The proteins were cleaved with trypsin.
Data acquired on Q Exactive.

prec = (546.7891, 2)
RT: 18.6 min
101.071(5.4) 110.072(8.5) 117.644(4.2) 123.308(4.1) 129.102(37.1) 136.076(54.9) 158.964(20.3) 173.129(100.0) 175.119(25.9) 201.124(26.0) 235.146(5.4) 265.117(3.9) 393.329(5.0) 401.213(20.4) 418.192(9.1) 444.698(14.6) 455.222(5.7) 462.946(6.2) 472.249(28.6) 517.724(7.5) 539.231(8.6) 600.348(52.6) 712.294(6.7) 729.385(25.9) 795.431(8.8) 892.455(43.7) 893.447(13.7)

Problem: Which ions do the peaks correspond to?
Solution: 175.12 (y1), 401.21 (y3), 472.25 (y4), 600.35 (y5), 729.39 (y6), 892.46 (y7), 201.12 (b2), 455.22 (y4-NH3), 173.13 (a2), 136.08 (Imm-Y)

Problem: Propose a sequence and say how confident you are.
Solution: TVYEKAPER
How sure: near certain, 99%